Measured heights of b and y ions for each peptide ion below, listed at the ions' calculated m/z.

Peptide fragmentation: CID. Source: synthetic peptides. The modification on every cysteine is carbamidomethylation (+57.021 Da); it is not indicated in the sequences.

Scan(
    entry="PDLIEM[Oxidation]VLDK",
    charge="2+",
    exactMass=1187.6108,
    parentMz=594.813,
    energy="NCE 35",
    masses=np.array([213.09, 262.14, 311.17, 326.17, 375.22, 432.23, 439.26, 474.29, 488.77, 546.29, 568.30, 621.33, 715.33, 750.37, 814.40, 863.45, 927.49, 976.54, 1042.51, 1091.57]),
    heights=np.array([318, 204, 68, 409, 136, 45, 295, 159, 295, 68, 159, 227, 114, 999, 159, 568, 272, 477, 386, 159]),
    label=["b2", "y2", "y5^2", "b3", "y3", "y7^2", "b4", "y4", "y8^2", "y9^2", "b5", "y5", "b6", "y6", "b7", "y7", "b8", "y8", "b9", "y9"]
)

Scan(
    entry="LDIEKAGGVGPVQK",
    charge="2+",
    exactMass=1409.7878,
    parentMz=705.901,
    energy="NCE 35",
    masses=np.array([229.12, 275.17, 342.20, 342.71, 371.22, 374.24, 406.73, 442.25, 471.29, 519.28, 528.31, 535.30, 591.85, 599.34, 627.38, 649.36, 670.38, 684.40, 727.40, 741.43, 784.42, 812.46, 883.49, 940.51, 1037.56, 1069.60, 1136.63, 1182.68, 1264.69]),
    heights=np.array([20, 30, 70, 20, 20, 10, 10, 30, 589, 10, 430, 120, 999, 110, 70, 130, 390, 200, 90, 689, 50, 909, 310, 470, 20, 120, 180, 20, 100]),
    label=["b2", "y2", "b3", "y7^2", "y8^2", "y3", "y9^2", "b9^2", "y4", "b11^2", "y5", "y11^2", "y12^2", "b5", "y6", "y13^2", "b6", "y7", "b7", "y8", "b8", "y9", "b9", "b10", "b11", "y11", "b12", "y12", "b13"]
)

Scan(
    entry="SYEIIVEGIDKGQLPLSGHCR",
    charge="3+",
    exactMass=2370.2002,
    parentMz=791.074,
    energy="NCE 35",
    masses=np.array([251.10, 308.63, 335.15, 365.18, 380.15, 413.70, 470.25, 472.21, 493.23, 529.23, 534.27, 562.79, 606.31, 616.26, 624.33, 626.83, 652.84, 684.35, 705.38, 716.87, 729.35, 740.89, 769.40, 773.41, 821.94, 826.40, 834.42, 878.48, 883.45, 891.45, 922.00, 939.48, 950.51, 996.54, 1004.53, 1019.04, 1061.06, 1067.54, 1099.05, 1119.56, 1124.56, 1142.59, 1247.65, 1252.66, 1304.67, 1432.73, 1545.82]),
    heights=np.array([50, 20, 20, 20, 150, 260, 100, 60, 170, 130, 40, 70, 190, 260, 40, 210, 90, 190, 140, 230, 140, 140, 949, 519, 40, 999, 539, 20, 799, 90, 60, 669, 70, 330, 110, 100, 420, 20, 30, 70, 80, 30, 30, 10, 40, 120, 160]),
    label=["b2", "y5^2", "y2", "y6^2", "b3", "y7^2", "y8^2", "y3", "b4", "y4", "y9^2", "y10^2", "b5", "y5", "b11^2", "y11^2", "b12^2", "y12^2", "b6", "b13^2", "y6", "y13^2", "y14^2", "b14^2", "b15^2", "y7", "b7", "b16^2", "y16^2", "b8", "b17^2", "y8", "b18^2", "y18^2", "b9", "b19^2", "y19^2", "y9", "b20^2", "b10", "y10", "y20^2", "b11", "y11", "b12", "b13", "b14"]
)

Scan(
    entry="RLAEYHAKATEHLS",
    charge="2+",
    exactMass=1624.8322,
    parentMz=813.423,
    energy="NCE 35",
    masses=np.array([356.19, 470.27, 485.24, 586.28, 633.34, 635.83, 657.32, 704.36, 760.90, 770.39, 785.42, 841.43, 856.45, 969.53, 993.51, 1040.56, 1141.61, 1156.57, 1270.65]),
    heights=np.array([30, 50, 10, 30, 30, 10, 50, 350, 999, 110, 40, 70, 30, 110, 20, 60, 20, 40, 100]),
    label=["y3", "b4", "y4", "y5", "b5", "b11^2", "y6", "b12^2", "b13^2", "b6", "y7", "b7", "y8", "b8", "y9", "b9", "b10", "y10", "b11"]
)

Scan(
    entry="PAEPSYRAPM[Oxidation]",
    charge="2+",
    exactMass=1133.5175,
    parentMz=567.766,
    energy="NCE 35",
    masses=np.array([166.05, 169.10, 263.11, 298.14, 334.14, 370.67, 395.19, 419.20, 436.72, 482.22, 483.72, 485.24, 490.24, 519.24, 645.29, 653.31, 740.34, 801.39, 837.39, 872.43, 966.43, 969.48, 1037.47]),
    heights=np.array([20, 60, 110, 370, 40, 40, 20, 150, 10, 40, 60, 80, 80, 20, 20, 30, 50, 30, 999, 60, 140, 40, 40]),
    label=["y1", "b2", "y2", "b3", "y3", "y6^2", "b4", "y7^2", "b8^2", "b5", "y8^2", "b9^2", "y4", "y9^2", "b6", "y5", "y6", "b7", "y7", "b8", "y8", "b9", "y9"]
)